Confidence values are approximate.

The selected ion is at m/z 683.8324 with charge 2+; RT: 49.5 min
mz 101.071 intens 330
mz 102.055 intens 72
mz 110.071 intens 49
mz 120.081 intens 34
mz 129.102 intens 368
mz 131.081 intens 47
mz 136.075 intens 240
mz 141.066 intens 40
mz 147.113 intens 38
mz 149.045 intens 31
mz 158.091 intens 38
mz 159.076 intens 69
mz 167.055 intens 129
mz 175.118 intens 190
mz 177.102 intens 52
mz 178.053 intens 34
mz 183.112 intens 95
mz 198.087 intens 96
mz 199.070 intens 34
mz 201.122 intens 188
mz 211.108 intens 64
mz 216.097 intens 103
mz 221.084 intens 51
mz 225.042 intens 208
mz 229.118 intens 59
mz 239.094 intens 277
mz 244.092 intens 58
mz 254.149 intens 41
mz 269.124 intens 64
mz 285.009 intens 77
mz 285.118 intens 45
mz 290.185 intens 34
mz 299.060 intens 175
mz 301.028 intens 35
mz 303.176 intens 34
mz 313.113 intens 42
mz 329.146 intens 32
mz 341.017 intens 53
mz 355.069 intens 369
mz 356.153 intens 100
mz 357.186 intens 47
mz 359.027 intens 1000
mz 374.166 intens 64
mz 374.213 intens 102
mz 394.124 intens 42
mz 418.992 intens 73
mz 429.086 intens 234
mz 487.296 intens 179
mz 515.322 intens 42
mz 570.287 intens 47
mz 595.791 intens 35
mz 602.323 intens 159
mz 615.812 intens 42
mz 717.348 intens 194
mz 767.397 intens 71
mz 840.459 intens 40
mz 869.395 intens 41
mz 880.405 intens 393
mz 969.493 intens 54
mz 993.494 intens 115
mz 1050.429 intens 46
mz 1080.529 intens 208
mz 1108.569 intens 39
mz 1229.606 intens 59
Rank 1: ASQSLYDDIAQR, near certain, 99%
PTMs: none
Chemical formula: C57H91N17O22
Error: -1.6 ppm
Matched intensity: 36%
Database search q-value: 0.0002
Source protein: Bifunctional Phosphomannomutase/phosphoglucomutase (manB, A0A0K2GFY5)
Position in protein: 278-289
Organism: Nitrospira moscoviensis
Observed mass: 1365.650 Da
Residues the ladder does not order: A1-S2
Ions assigned:
y1 175.118
y2 303.176
y3 374.213
y4 487.296
y5 602.323
y6 717.348
y7 880.405
y8 993.494
y9 1080.529
b2 159.076
b4 374.166
y1-17 158.091
y3-17 357.186
y10-18^2 595.791
b2-18 141.066
b3-18 269.124
b4-18 356.153
a2 131.081
int YDD 394.124
imm Q 101.071
imm Y 136.075

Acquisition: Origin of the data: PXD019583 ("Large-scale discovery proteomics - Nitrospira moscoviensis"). Sample from Nitrospira moscoviensis. Sample details: run type: fraction series; strain: M-1; genome: NZ_CP011801.1; material: cells; medium: NOB mineral salts medium with nitrite; setting: membrane bioreactor, steady state; extract: soluble protein fraction, high pH reversed-phase fractionated; fraction: high pH fraction 3. The protein sample was treated with trypsin for digestion. Acquisition instrument: Q Exactive.